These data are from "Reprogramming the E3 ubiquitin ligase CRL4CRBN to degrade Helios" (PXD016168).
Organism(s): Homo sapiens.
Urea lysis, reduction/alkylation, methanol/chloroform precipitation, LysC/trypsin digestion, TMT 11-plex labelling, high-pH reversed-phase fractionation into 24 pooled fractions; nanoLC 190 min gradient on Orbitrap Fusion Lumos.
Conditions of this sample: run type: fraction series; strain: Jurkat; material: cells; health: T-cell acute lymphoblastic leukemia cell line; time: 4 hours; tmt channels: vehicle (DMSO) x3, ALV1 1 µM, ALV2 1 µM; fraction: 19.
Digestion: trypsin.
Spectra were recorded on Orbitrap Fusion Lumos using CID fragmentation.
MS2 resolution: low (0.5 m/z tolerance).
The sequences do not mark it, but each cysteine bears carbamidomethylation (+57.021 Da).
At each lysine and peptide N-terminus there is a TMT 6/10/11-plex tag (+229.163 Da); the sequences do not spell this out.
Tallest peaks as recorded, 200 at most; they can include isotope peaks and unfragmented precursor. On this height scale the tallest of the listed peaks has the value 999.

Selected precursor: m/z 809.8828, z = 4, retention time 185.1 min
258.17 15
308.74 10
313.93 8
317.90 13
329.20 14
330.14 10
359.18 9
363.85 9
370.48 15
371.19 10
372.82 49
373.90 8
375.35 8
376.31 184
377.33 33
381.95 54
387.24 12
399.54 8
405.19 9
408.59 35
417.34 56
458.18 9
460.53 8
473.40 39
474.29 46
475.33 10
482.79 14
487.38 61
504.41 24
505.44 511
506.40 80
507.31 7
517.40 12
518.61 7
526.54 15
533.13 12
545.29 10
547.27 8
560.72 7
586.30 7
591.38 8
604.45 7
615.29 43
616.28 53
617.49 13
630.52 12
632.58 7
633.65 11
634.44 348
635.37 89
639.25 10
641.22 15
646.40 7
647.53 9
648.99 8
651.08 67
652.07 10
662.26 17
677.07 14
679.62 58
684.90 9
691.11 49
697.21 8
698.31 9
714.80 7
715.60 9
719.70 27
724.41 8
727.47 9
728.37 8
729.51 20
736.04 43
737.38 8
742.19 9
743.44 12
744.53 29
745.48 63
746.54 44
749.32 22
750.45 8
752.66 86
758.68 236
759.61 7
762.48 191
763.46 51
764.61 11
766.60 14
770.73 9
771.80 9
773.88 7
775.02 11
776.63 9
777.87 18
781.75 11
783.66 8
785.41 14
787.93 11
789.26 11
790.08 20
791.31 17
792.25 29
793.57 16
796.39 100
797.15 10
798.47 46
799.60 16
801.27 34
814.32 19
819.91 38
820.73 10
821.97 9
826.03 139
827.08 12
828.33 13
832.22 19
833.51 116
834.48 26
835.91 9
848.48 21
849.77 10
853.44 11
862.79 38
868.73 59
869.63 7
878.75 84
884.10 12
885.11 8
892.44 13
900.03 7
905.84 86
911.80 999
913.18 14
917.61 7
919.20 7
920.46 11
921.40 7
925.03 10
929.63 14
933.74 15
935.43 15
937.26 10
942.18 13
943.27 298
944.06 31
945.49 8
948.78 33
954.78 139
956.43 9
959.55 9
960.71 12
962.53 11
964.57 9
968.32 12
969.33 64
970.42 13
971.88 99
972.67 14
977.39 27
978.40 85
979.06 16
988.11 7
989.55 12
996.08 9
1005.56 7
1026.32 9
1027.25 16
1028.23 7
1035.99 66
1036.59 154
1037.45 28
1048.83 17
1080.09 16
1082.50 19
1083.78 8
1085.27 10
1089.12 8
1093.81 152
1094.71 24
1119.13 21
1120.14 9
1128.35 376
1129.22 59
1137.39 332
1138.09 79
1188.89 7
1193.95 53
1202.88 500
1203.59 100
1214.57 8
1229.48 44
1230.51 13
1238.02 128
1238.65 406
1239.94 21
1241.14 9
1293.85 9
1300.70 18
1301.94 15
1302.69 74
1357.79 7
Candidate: TWSTDDFFAGLREEGEDSMAQEEK
Match confidence: firm, 99%
Mods: only the fixed ones
Formula: C134[13C]8H212N32[15N]2O50S
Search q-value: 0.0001
Protein: WD repeat-containing protein 55 (WDR55, Q9H6Y2)
Protein positions: 352-375
Measured neutral mass: 3235.502 Da
Marked peaks: 376.31 y1, 377.33 y1 isotope, 381.95 y4++, 417.34 y5++, 487.38 y2-H2O, 505.44 y2, 506.40 y2 isotope, 634.44 y3, 635.37 y3 isotope, 744.53 y4-H2O, 745.48 y4-NH3, 762.48 y4, 763.46 y4 isotope, 833.51 y5, 834.48 y5 isotope, 878.75 b13++ or y21+++, 943.27 b14++, 971.88 b15++, 1035.99 b16++, 1093.81 b17++, 1128.35 b18-H2O++, 1137.39 b18++, 1202.88 b19++, 1238.02 b20++